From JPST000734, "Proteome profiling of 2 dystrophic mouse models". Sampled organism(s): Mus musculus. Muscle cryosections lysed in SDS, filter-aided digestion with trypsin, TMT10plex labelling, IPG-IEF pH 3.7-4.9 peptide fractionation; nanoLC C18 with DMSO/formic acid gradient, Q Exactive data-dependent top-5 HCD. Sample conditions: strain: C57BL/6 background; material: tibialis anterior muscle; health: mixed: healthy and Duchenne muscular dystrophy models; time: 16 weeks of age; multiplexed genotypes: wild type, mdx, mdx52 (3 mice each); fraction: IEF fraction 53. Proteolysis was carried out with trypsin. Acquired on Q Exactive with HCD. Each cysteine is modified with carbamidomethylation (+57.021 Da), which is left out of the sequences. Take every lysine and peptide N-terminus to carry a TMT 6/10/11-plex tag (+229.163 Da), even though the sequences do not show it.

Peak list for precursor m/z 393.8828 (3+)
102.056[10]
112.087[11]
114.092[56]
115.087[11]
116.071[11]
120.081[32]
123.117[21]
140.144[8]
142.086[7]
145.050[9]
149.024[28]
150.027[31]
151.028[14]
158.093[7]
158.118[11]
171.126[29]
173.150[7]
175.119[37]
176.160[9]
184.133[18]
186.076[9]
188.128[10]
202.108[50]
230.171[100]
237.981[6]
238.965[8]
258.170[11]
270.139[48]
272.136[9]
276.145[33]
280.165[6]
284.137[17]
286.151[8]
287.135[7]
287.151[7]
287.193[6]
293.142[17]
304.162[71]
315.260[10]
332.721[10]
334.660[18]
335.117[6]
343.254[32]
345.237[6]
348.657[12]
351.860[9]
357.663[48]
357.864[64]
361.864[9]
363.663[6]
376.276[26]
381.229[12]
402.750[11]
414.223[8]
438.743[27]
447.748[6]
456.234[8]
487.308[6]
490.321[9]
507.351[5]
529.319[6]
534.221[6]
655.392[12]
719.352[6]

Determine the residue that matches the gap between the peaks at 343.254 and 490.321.
Gap of 147.067 observed, consistent with residue mass 147.068 for phenylalanine (F).

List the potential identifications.
LFRDDER
Match confidence: confident
Not ruled out: n/a

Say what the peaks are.
230.171: intact tag
304.162: y2
175.119: y1
120.081: immonium F
343.254: b1
438.743: b5++
381.229: b4++
112.087: immonium R-NH3
102.056: immonium E
315.260: a1
490.321: b2
286.151: y2-H2O
287.135: y2-NH3
158.093: y1-NH3
534.221: y4

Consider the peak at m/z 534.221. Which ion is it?
m/z 534.221 is identified as y4, representing the last 4 residues (DDER), charge 1+.

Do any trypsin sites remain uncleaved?
n = 1; after R3.

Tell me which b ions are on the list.
b1, b2, b4 and b5.